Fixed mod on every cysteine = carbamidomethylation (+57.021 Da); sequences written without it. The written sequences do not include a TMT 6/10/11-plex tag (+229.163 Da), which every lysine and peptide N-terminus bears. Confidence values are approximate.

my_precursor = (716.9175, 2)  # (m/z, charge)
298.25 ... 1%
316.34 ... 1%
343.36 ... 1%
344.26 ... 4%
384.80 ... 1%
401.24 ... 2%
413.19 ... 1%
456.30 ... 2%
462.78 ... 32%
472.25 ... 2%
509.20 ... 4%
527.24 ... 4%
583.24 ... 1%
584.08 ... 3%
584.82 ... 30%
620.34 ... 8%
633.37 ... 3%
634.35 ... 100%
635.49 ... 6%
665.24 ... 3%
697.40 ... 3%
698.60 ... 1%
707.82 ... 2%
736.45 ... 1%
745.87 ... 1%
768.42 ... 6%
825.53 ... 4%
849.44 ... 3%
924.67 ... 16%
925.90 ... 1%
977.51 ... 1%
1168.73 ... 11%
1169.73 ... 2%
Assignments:
509.20  y4
584.82  b3 or b9++
665.24  y6
697.40  b4
768.42  b5
825.53  b6
849.44  y8
924.67  b7
1168.73  b9
1169.73  b9 M+1
Candidate: LLQLAGVEDVF - almost certain, 99%
Mods: only the fixed ones
Error: +2.0 ppm
Matched intensity: 31%
Backbone bonds with an ion: 6 of 10
Species: Paratrimastix pyriformis
Observed mass: 1431.820 Da

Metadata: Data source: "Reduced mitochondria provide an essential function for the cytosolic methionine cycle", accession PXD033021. Sample origin: Paratrimastix pyriformis. Experimental condition: material: cells; tmt channels: differential centrifugation subcellular fractions (LOPIT). Protein digestion was performed with trypsin. Mass spectrometer Orbitrap Fusion, fragmentation CID. Fragment m/z values are accurate only to about 0.5.